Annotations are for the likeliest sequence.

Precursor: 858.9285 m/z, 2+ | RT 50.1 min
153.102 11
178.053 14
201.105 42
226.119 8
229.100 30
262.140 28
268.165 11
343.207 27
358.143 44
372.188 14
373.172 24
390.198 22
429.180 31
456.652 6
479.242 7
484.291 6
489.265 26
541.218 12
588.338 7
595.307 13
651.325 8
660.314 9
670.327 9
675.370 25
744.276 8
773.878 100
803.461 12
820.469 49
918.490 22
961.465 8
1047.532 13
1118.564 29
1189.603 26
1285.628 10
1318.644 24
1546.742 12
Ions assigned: 262.140 is y2, 390.198 is y3, 489.265 is y4, 588.338 is y5, 675.370 is y6, 803.461 is y7, 918.490 is y8, 1047.532 is y9, 1118.564 is y10, 1189.603 is y11, 595.307 is y11(2+), 1318.644 is y12, 1546.742 is y14, 773.878 is y14(2+), 268.165 is b3, 670.327 is b7, 372.188 is y3-18, 373.172 is y3-17, 651.325 is y12-17(2+), 153.102 is b2-18, 201.105 is int PM-28, 229.100 is int PM, 358.143 is int PME, 429.180 is int PMEA
Leading candidate: GLPMEAAEDKSVVQDK, probability 99%
Mods: none | Theoretical neutral mass: 1715.8400 Da | Precursor mass error: +1.4 ppm | Share of listed intensity explained: 78% | Precursor neutral mass: 1715.842 Da

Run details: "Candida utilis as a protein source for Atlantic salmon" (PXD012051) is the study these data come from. The sample analysed here came from Salmo salar. Conditions of this sample: material: blood plasma. The proteins underwent trypsin digestion. The spectra were recorded on Q Exactive.